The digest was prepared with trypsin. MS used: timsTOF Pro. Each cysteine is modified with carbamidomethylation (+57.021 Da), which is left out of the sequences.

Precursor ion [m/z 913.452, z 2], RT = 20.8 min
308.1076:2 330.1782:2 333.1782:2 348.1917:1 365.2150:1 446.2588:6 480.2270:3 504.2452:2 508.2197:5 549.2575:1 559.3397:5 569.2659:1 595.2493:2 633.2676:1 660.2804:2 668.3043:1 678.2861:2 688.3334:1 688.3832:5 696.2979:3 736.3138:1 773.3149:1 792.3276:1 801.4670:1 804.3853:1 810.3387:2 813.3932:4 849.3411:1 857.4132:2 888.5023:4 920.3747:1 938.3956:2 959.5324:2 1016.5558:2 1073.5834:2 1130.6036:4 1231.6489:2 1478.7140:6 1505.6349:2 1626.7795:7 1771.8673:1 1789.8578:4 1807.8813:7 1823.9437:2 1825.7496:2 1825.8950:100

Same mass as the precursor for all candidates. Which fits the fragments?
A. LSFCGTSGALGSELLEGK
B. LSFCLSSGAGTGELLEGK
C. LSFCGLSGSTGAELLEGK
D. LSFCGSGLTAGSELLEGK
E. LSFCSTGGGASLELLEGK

E, sequence LSFCSTGGGASLELLEGK.

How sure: 99%
What each peak is: b3-18 = 330.1782 | y3 = 333.1782 | b3 = 348.1917 | y4 = 446.2588 | a4 = 480.2270 | b4 = 508.2197 | y5 = 559.3397 | b5 = 595.2493 | a6 = 668.3043 | b6-18 = 678.2861 | y6 = 688.3832 | b6 = 696.2979 | b8-18 = 792.3276 | y7 = 801.4670 | y16-18^2 = 804.3853 | b8 = 810.3387 | y16^2 = 813.3932 | b9-18 = 849.3411 | y8 = 888.5023 | b10-18 = 920.3747 | b10 = 938.3956 | y9 = 959.5324 | y10 = 1016.5558 | y11 = 1073.5834 | y12 = 1130.6036 | y13 = 1231.6489 | y15 = 1478.7140 | parent = 1825.8950